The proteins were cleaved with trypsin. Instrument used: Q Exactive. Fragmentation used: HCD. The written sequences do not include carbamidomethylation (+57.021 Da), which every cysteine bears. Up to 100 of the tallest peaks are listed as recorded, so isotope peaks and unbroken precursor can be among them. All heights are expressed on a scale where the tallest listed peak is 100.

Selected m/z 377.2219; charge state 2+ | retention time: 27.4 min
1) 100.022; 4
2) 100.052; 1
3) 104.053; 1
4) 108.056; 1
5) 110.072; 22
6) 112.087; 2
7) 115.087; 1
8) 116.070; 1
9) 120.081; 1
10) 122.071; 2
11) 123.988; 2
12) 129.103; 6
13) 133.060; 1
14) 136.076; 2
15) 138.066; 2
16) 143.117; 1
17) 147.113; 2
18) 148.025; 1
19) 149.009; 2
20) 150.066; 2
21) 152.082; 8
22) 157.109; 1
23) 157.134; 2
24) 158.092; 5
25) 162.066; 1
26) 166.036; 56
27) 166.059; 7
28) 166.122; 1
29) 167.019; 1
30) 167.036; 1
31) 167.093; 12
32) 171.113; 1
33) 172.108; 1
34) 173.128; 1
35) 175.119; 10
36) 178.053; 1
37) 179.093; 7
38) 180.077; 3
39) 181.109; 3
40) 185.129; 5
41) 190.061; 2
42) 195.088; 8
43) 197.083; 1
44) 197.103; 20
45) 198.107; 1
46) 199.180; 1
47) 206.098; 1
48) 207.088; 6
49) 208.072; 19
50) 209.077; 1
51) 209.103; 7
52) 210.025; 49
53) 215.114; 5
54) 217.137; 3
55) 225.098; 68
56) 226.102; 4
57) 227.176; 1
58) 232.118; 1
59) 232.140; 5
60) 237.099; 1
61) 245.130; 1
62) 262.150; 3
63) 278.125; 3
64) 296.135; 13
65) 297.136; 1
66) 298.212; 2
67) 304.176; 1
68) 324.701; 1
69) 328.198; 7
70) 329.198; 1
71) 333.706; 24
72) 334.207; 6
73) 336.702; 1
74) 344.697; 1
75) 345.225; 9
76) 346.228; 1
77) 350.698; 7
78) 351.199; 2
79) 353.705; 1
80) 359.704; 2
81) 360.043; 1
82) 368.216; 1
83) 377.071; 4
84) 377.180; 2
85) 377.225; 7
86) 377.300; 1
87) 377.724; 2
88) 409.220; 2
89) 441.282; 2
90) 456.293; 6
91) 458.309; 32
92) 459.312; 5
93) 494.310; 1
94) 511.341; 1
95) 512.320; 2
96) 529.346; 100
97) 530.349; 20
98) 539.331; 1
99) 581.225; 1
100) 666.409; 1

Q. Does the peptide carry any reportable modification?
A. None to report.

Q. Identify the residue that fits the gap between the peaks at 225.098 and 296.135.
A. The spacing comes out at 71.037. That corresponds to alanine (A), residue mass 71.037.

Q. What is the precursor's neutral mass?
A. Subtract 1.00728 from the m/z and multiply the result by 2: 752.429 Da.

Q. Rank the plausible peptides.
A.
  SHALLGR, probability 0.99

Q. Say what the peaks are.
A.
175.119  y1
232.140  y2
345.225  y3
458.309  y4
529.346  y5
666.409  y6
333.706  y6++
225.098  b2
296.135  b3
409.220  b4
157.109  y1-H2O
158.092  y1-NH3
215.114  y2-NH3
328.198  y3-NH3
441.282  y4-NH3
512.320  y5-NH3
207.088  b2-H2O
278.125  b3-H2O
197.103  a2
368.216  parent-H2O++
377.225  parent++
143.117  int. LG-CO
157.134  int. AL-CO
171.113  int. LG
181.109  int. HA-CO
185.129  int. AL
199.180  int. LL-CO
209.103  int. HA
227.176  int. LL
298.212  int. ALL
110.072  immonium H
112.087  immonium R-NH3
198.107  a2 isotope
226.102  b2 isotope
297.136  b3 isotope
334.207  y6++ isotope
346.228  y3 isotope
377.724  parent++ isotope
459.312  y4 isotope
530.349  y5 isotope

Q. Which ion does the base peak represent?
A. The signal at m/z 529.346 is annotated y5: the last 5 residues (ALLGR), charge 1+.